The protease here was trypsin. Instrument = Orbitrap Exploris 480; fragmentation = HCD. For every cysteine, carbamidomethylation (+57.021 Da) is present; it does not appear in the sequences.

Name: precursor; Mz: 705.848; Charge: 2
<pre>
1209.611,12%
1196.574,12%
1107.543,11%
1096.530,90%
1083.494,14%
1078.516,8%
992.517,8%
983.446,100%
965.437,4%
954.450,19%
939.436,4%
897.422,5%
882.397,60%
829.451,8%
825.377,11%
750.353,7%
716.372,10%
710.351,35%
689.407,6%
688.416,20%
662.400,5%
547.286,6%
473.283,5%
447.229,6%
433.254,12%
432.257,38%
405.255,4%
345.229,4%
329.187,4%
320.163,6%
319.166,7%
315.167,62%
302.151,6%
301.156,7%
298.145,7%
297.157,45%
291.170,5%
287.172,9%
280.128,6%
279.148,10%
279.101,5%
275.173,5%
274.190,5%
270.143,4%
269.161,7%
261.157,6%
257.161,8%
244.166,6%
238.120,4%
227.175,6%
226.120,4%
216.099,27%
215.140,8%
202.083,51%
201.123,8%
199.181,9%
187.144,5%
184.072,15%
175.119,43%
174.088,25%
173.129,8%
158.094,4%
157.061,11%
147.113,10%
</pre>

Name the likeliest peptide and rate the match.
NSILTGDYDSAVR, 99%

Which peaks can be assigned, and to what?
- 158.09: y1-NH3
- 173.13: int(SI-CO)
- 174.09: a2
- 175.12: y1
- 184.07: b2-H2O
- 187.14: int(LT-CO)
- 199.18: int(IL-CO)
- 201.12: int(SI)
- 202.08: b2
- 215.14: int(LT)
- 227.18: int(IL)
- 257.16: y2-NH3
- 274.19: y2
- 279.10: int(DY)
- 287.17: a3
- 297.16: b3-H2O
- 315.17: b3
- 345.23: y3
- 432.26: y4
- 547.29: y5
- 710.35: y6
- 825.38: y7
- 882.40: y8
- 965.44: y9-H2O
- 983.45: y9
- 1078.52: y10-H2O
- 1096.53: y10
- 1209.61: y11

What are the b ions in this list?
b2 and b3.